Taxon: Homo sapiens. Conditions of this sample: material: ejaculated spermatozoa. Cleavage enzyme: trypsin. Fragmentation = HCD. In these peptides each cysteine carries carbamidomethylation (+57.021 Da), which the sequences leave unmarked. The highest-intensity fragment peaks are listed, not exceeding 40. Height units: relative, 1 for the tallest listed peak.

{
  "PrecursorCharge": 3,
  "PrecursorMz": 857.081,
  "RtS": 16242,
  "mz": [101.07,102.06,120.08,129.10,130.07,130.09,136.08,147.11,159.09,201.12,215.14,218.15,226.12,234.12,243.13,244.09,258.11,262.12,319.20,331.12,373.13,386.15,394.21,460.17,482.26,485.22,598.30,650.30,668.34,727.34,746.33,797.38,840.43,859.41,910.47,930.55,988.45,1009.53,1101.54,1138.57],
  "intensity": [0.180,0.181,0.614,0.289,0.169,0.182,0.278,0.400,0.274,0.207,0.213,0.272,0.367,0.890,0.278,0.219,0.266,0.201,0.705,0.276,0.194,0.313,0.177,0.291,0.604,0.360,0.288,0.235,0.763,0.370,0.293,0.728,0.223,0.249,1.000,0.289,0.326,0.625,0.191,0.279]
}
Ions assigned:
y1 147.11
y2 218.15
y3 319.20
y4 482.26
y5 668.34
y6 797.38
y7 910.47
y8 1009.53
y9 1138.57
b2 262.12
b6 746.33
b7 859.41
b8 988.45
b9 1101.54
y1-H2O 129.10
y1-NH3 130.09
y2-NH3 201.12
a2 234.12
internal-LE-CO 215.14
internal-PQ 226.12
internal-LE 243.13
internal-DQ 244.09
internal-QE 258.11
internal-SDQ 331.12
internal-DQE 373.13
internal-PQC 386.15
internal-SDQE 460.17
internal-PQCV 485.22
internal-PQCVL 598.30
internal-PQCVLE 727.34
immonium Q 101.07
immonium E 102.06
immonium F 120.08
immonium Y 136.08
immonium W 159.09
Best hit: NFPQCVLEISDQEVLEWYTAK - 0.99
Mods: only the fixed ones; Elemental formula: C116H173N27O37S; Calculated monoisotopic mass: 2568.2206 Da; From protein: EF-hand domain-containing protein 1 (EFHC1, Q5JVL4); Protein positions: 307-327; Neutral mass: 2568.221 Da; Order not fixed by the main ion series: N1-F2, P3-V6, S10-Q12